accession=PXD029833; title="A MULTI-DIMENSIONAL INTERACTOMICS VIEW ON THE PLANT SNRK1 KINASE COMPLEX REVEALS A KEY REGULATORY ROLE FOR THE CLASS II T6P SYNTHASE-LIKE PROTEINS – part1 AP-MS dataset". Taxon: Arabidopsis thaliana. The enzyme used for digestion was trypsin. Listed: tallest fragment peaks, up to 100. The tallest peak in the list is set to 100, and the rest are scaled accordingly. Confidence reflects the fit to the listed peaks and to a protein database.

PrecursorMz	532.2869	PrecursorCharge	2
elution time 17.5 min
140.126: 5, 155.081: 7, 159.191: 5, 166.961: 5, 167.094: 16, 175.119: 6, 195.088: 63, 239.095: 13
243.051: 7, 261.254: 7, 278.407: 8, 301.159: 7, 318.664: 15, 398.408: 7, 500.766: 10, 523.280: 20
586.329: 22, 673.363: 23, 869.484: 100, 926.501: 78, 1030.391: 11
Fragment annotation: 175.119 = y1 | 586.329 = y5 | 673.363 = y6 | 869.484 = y8 | 926.501 = y9 | 195.088 = b2 | 167.094 = a2 | 523.280 = precursor-H2O++ | 155.081 = internal-GP
What it could be:
* HGPVSPLNSR 0.99
Molecular formula: C45H74N16O14 | Precursor error: +2.1 ppm | Backbone bonds with an ion: 5 of 9